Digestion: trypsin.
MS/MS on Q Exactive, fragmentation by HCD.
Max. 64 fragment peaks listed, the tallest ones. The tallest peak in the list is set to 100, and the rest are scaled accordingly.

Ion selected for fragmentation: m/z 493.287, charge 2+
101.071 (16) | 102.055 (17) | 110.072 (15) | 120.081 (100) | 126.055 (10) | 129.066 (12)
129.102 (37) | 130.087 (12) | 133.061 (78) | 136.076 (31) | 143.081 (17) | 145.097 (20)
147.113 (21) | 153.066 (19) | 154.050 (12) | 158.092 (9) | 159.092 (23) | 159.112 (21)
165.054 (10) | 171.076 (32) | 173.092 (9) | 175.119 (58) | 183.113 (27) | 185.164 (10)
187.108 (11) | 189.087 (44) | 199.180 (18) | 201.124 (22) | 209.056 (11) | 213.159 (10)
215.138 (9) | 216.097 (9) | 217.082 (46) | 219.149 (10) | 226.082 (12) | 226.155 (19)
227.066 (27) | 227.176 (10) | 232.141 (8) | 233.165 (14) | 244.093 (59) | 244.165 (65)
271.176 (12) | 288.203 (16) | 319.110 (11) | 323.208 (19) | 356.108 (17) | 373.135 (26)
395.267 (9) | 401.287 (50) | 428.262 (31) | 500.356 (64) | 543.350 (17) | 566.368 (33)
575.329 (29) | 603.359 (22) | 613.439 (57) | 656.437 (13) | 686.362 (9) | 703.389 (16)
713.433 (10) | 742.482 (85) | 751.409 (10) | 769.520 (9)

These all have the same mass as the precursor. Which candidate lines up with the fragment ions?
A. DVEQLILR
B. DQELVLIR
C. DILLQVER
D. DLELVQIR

B, sequence DQELVLIR.

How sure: 99%
Interpreted peaks: {"y1": 175.12, "y2": 288.20, "y3": 401.29, "y4": 500.36, "y5": 613.44, "y6": 742.48, "b2": 244.09, "b3": 373.14, "y1-NH3": 158.09, "y2-NH3": 271.18, "b2-H2O": 226.08, "b2-NH3": 227.07, "b3-NH3": 356.11, "a2": 216.10, "imm. Q": 101.07, "imm. E": 102.06}